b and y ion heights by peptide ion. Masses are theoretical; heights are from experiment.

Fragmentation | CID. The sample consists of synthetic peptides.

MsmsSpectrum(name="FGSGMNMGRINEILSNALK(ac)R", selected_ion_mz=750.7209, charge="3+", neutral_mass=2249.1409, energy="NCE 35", productMz=[229.658, 265.176, 292.129, 345.224, 365.714, 422.256, 458.309, 469.702, 478.798, 480.191, 526.244, 529.346, 543.319, 583.266, 594.234, 600.341, 643.389, 647.787, 656.883, 704.329, 725.275, 730.421, 734.933, 760.871, 763.444, 782.296, 804.387, 828.964, 843.505, 861.409, 885.986, 896.927, 938.397, 951.506, 953.469, 956.589, 980.017, 1023.533, 1038.522, 1051.481, 1085.631, 1165.524, 1199.674, 1294.567, 1312.758, 1407.651], ab=[1, 1, 2, 13, 2, 5, 34, 2, 3, 4, 4, 20, 3, 13, 7, 3, 36, 41, 6, 67, 9, 100, 8, 10, 20, 3, 24, 12, 66, 9, 22, 27, 7, 8, 13, 19, 19, 9, 30, 12, 5, 3, 5, 5, 2, 3], assignment=["y3++", "y4++", "b3", "y2", "y6++", "y7++", "y3", "b9++", "y8++", "b5", "b10++", "y4", "y9++", "b11++", "b6", "y10++", "y5", "b12++", "y11++", "b13++", "b7", "y6", "y12++", "b14++", "y13++", "b8", "b15++", "y14++", "y7", "b16++", "y15++", "b17++", "b9", "y16++", "b18++", "y8", "y17++", "y18++", "b19++", "b10", "y9", "b11", "y10", "b12", "y11", "b13"])

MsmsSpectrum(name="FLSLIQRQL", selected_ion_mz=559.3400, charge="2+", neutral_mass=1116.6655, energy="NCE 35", productMz=[260.160, 261.160, 329.206, 348.192, 385.748, 416.262, 429.763, 461.276, 485.806, 493.793, 544.320, 574.360, 657.404, 702.419, 770.488, 857.520, 858.520, 970.604, 986.578], ab=[7, 33, 6, 13, 3, 41, 18, 18, 17, 71, 72, 19, 52, 17, 20, 100, 62, 1, 5], assignment=["y2", "b2", "y5++", "b3", "y6++", "y3", "b7++", "b4", "y8++", "b8++", "y4", "b5", "y5", "b6", "y6", "y7", "b7", "y8", "b8"])

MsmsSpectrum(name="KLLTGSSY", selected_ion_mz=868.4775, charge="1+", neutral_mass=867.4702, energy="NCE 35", productMz=[269.113, 355.270, 356.145, 413.167, 456.318, 513.340, 514.214, 600.372, 627.298, 687.404, 740.383], ab=[5, 19, 5, 3, 23, 25, 31, 61, 55, 100, 34], assignment=["y2", "b3", "y3", "y4", "b4", "b5", "y5", "b6", "y6", "b7", "y7"])

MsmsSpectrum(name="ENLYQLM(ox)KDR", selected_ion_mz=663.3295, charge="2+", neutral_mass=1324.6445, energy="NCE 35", productMz=[244.093, 290.146, 339.684, 357.177, 418.241, 485.245, 520.240, 541.787, 565.276, 598.808, 648.299, 678.360, 806.419, 969.482, 1082.566, 1151.540], ab=[25, 25, 33, 25, 42, 33, 17, 50, 42, 75, 17, 67, 100, 100, 17, 58], assignment=["b2", "y2", "y5++", "b3", "y3", "y7++", "b4", "y8++", "y4", "y9++", "b5", "y5", "y6", "y7", "y8", "b9"])

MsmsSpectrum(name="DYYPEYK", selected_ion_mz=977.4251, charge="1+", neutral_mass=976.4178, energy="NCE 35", productMz=[310.176, 439.219, 442.161, 536.271, 539.214, 668.256, 699.335, 831.320, 862.398], ab=[14, 2, 5, 100, 2, 5, 18, 9, 42], assignment=["y2", "y3", "b3", "y4", "b4", "b5", "y5", "b6", "y6"])

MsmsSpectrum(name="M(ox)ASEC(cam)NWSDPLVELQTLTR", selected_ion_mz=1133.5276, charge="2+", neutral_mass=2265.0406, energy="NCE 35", productMz=[389.251, 435.154, 490.298, 595.185, 618.357, 709.228, 731.441, 836.439, 860.484, 895.307, 916.454, 959.552, 980.975, 982.339, 1024.491, 1072.636, 1097.366, 1169.689, 1284.716, 1307.503, 1371.748, 1406.572, 1535.614, 1557.827, 1648.698, 1671.870, 1776.757, 1831.901, 1877.804, 1960.943, 1990.889], ab=[3, 1, 13, 2, 15, 3, 32, 1, 87, 13, 2, 23, 2, 7, 8, 4, 47, 100, 33, 9, 51, 31, 9, 14, 7, 7, 6, 5, 2, 1, 3], assignment=["y3", "b4", "y4", "b5", "y5", "b6", "y6", "y14++", "y7", "b7", "y15++", "y8", "y16++", "b8", "y17++", "y9", "b9", "y10", "y11", "b11", "y12", "b12", "b13", "y13", "b14", "y14", "b15", "y15", "b16", "y16", "b17"])